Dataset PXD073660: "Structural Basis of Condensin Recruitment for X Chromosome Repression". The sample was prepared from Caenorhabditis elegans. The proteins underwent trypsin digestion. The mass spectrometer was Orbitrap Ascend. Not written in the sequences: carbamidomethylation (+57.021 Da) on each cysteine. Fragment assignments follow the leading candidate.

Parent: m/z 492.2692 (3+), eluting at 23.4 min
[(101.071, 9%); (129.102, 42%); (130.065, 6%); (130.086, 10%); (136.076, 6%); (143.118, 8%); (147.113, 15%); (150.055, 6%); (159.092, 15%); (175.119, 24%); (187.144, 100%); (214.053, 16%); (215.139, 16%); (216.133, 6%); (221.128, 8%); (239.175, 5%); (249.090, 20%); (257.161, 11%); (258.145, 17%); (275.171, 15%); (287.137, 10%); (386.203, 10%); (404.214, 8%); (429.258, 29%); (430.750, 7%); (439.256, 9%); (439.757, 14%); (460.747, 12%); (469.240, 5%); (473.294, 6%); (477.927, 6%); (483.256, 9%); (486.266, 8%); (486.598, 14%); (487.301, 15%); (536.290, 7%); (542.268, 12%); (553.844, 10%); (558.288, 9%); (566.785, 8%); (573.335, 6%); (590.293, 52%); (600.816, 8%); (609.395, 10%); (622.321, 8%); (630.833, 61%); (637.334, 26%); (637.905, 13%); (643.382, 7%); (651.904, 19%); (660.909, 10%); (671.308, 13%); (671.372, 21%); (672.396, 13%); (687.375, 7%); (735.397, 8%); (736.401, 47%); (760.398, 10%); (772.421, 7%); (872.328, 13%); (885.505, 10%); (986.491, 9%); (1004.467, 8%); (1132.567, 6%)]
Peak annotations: y1 (147.113) | y2 (275.171) | y3 (404.214) | y4 (590.293) | y6 (760.398) | y8 (1004.467) | y9 (1132.567) | y9^2 (566.785) | y10^2 (630.833) | y11^2 (687.375) | b2 (215.139) | b7 (772.421) | b8 (885.505) | b9^2 (536.290) | b10^2 (600.816) | y1-18 (129.102) | y1-17 (130.086) | y2-18 (257.161) | y2-17 (258.145) | y3-18 (386.203) | y4-17^2 (287.137) | y10-17^2 (622.321) | a2 (187.144) | precursor-18^3 (486.266) | immonium Q (101.071) | immonium W (159.092) | precursor-18^3 isotope (486.598)
Putative peptide: TIKKDEGIWEQK
Reliability: 0.99
Runners-up: none found
Mods: none
Molecular formula: C66H107N17O21
Monoisotopic mass: 1473.7827 Da
Matched intensity: 52%
Backbone bonds with an ion: 10 of 11
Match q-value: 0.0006
Protein: Mitotic chromosome and X-chromosome-associated protein mix-1 (mix-1, Q09591)
Position in protein: 847-858
Species: Caenorhabditis elegans
Precursor neutral mass: 1473.786 Da
Order taken from the database: D5-E6